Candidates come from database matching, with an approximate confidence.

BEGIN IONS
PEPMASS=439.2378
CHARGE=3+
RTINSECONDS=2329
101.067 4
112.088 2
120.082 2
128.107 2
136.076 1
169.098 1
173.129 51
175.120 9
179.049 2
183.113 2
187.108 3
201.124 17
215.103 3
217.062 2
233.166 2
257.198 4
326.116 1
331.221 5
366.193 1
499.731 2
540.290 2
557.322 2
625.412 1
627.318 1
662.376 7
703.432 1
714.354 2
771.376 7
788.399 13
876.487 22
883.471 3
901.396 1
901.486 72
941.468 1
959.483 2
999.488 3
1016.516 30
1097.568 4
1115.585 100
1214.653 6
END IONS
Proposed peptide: TVVDIGSSPERR (99%)
Modified residues: none | Calculated monoisotopic mass: 1314.6892 Da | Precursor error: +1.8 ppm | Protein match: Zinc finger protein 875 (ZNF875, P10072) | Position in protein: 213-224 | Stretches of unproven order: P9-E10
Matched peaks: 112.09 = Imm-R-NH3, 173.13 = a2, 175.12 = y1, 183.11 = b2-H2O, 187.11 = int. VD-CO, 201.12 = b2, 215.10 = int. VD, 331.22 = y2, 366.19 = y6^2, 540.29 = y4-NH3, 557.32 = y4, 627.32 = y5-NH3, 714.35 = y6-NH3, 771.38 = y7-NH3, 788.40 = y7, 883.47 = y8-H2O, 901.49 = y8, 999.49 = y9-NH3, 1016.52 = y9, 1097.57 = y10-H2O, 1115.59 = y10, 1214.65 = y11

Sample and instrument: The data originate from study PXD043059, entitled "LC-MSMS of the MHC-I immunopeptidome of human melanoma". Source species: Homo sapiens. Conditions of this sample: extract: MHC class I immunoprecipitated peptides. Enzyme field: none; sample not digested. Mass spectrometer used: orbitrap.